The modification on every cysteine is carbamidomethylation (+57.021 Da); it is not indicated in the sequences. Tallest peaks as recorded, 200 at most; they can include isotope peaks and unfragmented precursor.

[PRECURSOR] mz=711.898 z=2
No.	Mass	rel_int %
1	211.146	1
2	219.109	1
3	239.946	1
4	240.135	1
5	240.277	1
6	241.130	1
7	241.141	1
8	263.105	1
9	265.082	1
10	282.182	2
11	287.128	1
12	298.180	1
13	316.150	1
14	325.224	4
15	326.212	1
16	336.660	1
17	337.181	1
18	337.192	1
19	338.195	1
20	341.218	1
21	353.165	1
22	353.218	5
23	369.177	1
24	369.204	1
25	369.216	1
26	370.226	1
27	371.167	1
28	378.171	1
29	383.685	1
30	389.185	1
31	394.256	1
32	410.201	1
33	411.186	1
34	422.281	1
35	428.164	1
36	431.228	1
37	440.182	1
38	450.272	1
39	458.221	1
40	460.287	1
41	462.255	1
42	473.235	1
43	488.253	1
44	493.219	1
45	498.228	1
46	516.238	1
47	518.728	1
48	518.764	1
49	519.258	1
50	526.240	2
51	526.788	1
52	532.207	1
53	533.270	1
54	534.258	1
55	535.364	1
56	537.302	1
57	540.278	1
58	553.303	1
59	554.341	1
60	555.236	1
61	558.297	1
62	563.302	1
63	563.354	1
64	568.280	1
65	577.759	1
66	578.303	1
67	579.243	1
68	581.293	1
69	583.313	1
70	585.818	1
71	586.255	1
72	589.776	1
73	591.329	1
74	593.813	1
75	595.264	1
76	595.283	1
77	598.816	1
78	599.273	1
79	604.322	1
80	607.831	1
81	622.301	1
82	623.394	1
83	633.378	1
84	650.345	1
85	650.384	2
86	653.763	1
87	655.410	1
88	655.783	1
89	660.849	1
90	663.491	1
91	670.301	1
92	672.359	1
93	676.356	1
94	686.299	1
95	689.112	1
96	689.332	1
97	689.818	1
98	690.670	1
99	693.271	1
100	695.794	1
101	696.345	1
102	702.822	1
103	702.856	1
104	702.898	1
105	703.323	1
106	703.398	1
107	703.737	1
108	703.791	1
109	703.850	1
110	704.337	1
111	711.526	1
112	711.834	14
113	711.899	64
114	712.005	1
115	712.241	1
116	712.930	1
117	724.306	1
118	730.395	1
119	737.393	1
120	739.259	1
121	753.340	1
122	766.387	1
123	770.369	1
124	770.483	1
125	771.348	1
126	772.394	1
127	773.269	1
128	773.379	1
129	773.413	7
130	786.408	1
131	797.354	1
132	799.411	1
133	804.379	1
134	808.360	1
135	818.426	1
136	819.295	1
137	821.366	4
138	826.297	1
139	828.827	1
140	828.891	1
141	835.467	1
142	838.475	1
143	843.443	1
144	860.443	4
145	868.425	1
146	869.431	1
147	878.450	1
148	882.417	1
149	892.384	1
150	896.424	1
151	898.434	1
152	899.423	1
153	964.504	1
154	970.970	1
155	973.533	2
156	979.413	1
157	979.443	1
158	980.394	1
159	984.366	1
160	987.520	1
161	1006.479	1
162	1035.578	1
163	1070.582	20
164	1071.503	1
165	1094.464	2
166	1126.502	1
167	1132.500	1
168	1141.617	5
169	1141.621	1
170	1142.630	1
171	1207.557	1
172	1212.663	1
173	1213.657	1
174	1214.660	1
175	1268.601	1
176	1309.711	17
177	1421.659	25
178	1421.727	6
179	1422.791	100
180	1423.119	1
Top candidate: IPAAPLSPSETAIR, probability 0.90
Modifications: none
Formula: C63H107N17O20
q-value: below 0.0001
From protein: DUF4381 domain-containing protein (Amuc_1779, B2UMP1)
Position in protein: 68-81
Organism: Akkermansia muciniphila
Observed mass: 1421.781 Da
Order not shown by the fragments: S9-E10, T11-R14
Labelled peaks:
211.146 → b2+
240.135 → PAA internal
282.182 → b3+
325.224 → a4+
353.218 → b4+
369.216 → APLS internal
450.272 → b5+
460.287 → y4+
526.788 → y10-H2O++
537.302 → PAAPLS internal
563.354 → b6+
650.384 → b7+
676.356 → y6+
702.898 → parent-H2O++
703.398 → parent-H2O++ 13C
711.899 → parent++
773.413 → y7+
860.443 → y8+
973.533 → y9+
1070.582 → y10+
1141.621 → y11+
1142.630 → y11+ 13C
1212.663 → y12+
1213.657 → y12+ 13C
1214.660 → y12+ 13C2
1309.711 → y13+
1422.791 → parent+

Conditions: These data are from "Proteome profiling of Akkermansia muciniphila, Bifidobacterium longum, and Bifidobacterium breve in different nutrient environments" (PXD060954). The material is from Akkermansia muciniphila ATCC BAA-835. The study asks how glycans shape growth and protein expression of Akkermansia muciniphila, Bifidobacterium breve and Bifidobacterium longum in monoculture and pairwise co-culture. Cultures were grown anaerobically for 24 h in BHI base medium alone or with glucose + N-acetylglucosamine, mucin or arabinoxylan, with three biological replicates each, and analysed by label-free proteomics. The protein sample was treated with trypsin for digestion. Recorded on timsTOF Pro.